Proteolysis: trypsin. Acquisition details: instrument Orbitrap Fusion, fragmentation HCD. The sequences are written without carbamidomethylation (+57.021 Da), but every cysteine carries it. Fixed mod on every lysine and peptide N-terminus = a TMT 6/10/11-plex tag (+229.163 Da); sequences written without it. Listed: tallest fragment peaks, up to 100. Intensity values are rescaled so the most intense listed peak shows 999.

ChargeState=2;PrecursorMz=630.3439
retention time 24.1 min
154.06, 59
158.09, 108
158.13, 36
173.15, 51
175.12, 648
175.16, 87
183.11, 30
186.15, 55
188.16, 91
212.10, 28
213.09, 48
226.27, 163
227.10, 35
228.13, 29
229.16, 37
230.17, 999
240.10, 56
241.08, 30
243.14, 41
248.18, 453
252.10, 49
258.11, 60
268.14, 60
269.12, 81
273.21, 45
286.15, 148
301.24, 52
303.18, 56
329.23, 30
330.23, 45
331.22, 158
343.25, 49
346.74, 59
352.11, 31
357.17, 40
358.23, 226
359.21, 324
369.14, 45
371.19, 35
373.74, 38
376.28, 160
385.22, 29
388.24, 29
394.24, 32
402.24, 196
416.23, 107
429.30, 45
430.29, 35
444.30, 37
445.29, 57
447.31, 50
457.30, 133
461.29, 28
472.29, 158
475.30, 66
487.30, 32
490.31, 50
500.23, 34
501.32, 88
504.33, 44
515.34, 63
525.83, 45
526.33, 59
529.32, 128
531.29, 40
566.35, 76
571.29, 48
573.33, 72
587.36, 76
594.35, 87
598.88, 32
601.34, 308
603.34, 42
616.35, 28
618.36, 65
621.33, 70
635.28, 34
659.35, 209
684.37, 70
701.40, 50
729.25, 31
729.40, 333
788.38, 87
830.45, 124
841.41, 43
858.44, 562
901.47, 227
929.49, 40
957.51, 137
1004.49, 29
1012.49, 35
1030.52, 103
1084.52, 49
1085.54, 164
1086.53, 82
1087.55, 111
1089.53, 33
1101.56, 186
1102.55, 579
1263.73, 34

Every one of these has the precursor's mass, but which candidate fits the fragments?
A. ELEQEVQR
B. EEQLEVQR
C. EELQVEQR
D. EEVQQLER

Choose A, ELEQEVQR.

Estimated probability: 0.99
Peaks accounted for: y1-NH3 at 158.09; y1 at 175.12; cleaved tag at 230.17; y2-NH3 at 286.15; y2 at 303.18; a1 at 331.22; internal-QEV at 357.17; b1 at 359.21; y3-NH3 at 385.22; y3 at 402.24; a2 at 444.30; b2 at 472.29; internal-LEQE at 500.23; y4 at 531.29; b3 at 601.34; precursor-H2O(2+) at 621.33; y5 at 659.35; a4 at 701.40; b4 at 729.40; y6 at 788.38; a5 at 830.45; b5-NH3 at 841.41; b5 at 858.44; y7 at 901.47; b6 at 957.51